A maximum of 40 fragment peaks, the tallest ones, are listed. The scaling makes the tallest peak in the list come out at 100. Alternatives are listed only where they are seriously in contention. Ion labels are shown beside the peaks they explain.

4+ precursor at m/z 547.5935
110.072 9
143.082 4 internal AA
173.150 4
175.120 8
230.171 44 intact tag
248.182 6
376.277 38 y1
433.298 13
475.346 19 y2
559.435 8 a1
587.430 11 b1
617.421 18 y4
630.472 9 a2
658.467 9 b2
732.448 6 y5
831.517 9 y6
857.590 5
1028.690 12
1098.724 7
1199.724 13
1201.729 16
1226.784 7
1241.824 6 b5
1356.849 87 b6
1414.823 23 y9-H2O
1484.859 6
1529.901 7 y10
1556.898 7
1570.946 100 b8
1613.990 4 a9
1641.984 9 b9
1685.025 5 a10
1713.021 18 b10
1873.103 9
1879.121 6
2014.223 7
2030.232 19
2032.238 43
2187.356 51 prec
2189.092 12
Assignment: [TMT6plex]-K[TMT6plex]APK[TMT6plex]EDVDAAVK[TMT6plex]
Confidence: near certain, 99%
Molecular formula: C87[13C]16H175N19[15N]4O27
Mass error: +0.1 ppm
Matched intensity: 70%
Backbone bonds with an ion: 9 of 11
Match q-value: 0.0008
From protein: Bifunctional glutamate/proline--tRNA ligase (EPRS1, P07814)
Measured neutral mass: 2186.345 Da

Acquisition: The sample analysed here came from Homo sapiens. Recorded for this sample: strain: iPSC line with NKX2-1 GFP and SFTPC tdTomato reporters; material: iPSC-derived alveolar epithelial type 2 cells; genotype: doxycycline-inducible KRAS G12D in AAVS1; extract: whole proteome; tmt mix: doxycycline vs vehicle. The enzyme used for digestion was trypsin. Which instrument? Q Exactive HF-X. These are deconvoluted peaks, so an ion of higher charge, the precursor included, can appear at its 1+ m/z.